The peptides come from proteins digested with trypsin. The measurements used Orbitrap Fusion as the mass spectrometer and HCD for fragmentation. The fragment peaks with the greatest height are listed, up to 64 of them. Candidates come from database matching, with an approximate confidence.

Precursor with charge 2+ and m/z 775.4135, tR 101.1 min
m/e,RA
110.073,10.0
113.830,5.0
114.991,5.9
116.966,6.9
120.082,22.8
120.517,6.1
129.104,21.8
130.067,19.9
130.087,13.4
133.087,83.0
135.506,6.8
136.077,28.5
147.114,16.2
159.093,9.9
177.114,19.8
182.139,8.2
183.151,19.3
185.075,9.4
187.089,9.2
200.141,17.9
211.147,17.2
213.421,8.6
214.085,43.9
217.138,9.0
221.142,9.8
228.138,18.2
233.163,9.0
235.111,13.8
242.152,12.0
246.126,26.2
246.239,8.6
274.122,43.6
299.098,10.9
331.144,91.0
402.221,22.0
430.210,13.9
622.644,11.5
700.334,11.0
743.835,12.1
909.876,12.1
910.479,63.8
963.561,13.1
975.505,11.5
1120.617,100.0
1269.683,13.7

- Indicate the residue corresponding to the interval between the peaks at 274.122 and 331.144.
  Difference 57.022, in line with glycine (G) (residue mass 57.021).

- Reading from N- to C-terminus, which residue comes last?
  K, lysine.

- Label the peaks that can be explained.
  y1 147.114; y5 700.334; y7 910.479; y9 1120.617; b2 274.122; b3 331.144; b4 430.210; y1-H2O 129.104; y1-NH3 130.087; a2 246.126; a4 402.221; int. PI-CO 183.151; int. PI 211.147; immonium F 120.082; immonium Y 136.077; immonium W 159.093

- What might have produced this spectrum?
  SWGVPIPIFYNEK (prob. 99%)

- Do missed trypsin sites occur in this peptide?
  Zero.

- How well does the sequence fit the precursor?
  +9.5 ppm, based on a calculated m/z of 775.4061.

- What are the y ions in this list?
  y1, y5, y7 and y9.

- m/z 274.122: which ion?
  The signal at m/z 274.122 corresponds to b2, namely the first 2 residues (SW), charge 1+.